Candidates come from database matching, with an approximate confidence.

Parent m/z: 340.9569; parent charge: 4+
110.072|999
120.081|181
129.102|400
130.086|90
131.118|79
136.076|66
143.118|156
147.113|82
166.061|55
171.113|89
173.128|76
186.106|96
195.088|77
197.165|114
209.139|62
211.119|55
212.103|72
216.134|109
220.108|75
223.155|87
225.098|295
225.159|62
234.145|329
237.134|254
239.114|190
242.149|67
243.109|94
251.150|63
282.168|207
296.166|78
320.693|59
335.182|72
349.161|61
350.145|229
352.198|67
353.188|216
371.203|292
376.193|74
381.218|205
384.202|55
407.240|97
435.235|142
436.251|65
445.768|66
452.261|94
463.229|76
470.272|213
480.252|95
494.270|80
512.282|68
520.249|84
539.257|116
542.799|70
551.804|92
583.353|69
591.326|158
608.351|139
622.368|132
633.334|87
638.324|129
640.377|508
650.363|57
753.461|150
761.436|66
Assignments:
ion	m/z
y1	147.113
y2	234.145
y3	371.203
y3^2	186.106
y4	470.272
y5	583.353
y6	640.377
y6^2	320.693
y7	753.461
y8^2	445.768
b5	608.351
y1-18	129.102
y1-17	130.086
y2-18	216.134
y4-18	452.261
y6-18	622.368
y10-17^2	551.804
b2-17	225.159
b5-17	591.326
b5-17^2	296.166
b7-17	761.436
b7-17^2	381.218
internal-IG-28	143.118
internal-IG	171.113
internal-VH-28	209.139
internal-TH-28	211.119
internal-HI-28	223.155
internal-HS	225.098
internal-VH	237.134
internal-TH	239.114
internal-LQ	242.149
internal-HI	251.150
internal-THI	352.198
internal-GLVH	407.240
H immonium	110.072
Best candidate: KLQTHIGLVHSK (0.99)
Mods: none
Theoretical neutral mass: 1359.7987 Da
Precursor mass error: -0.1 ppm
Matched intensity: 68%
Bond coverage: 8 of 11
Protein match: Leucine-rich repeat-containing protein 42 (LRRC42, Q9Y546)
Residues: 279-290
Protein's organism: Homo sapiens
Neutral mass: 1359.798 Da
Order not shown by the fragments: K1-T4

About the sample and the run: Derived from Homo sapiens. Method used for fragmentation: HCD.